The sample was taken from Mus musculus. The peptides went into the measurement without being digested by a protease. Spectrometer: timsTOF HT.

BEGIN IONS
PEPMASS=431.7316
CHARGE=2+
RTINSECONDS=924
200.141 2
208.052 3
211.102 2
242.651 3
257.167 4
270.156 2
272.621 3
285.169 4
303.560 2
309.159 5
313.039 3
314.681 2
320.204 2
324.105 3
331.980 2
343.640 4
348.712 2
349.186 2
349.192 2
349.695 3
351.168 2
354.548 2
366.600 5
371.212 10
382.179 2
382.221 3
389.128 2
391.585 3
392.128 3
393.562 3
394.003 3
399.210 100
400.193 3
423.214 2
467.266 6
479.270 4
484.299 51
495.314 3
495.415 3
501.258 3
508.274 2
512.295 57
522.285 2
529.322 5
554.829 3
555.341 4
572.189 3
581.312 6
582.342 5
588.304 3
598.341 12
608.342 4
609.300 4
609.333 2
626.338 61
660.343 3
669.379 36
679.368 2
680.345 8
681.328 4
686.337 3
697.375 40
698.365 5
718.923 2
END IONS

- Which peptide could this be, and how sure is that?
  {"RGANINAF": 0.95}

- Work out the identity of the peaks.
  b4 at 399.210, b6 at 626.338, b5 at 512.295, a5 at 484.299, b7 at 697.375, a7 at 669.379, a6 at 598.341, b7-NH3 at 680.345, b3 at 285.169, b7(2+) at 349.192, p-NH3(2+) at 423.214, y3 at 351.168, b7-H2O at 679.368

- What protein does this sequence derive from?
  Serine/threonine-protein phosphatase 6 regulatory ankyrin repeat subunit A (Ankrd28, Q505D1), residues 162 to 169.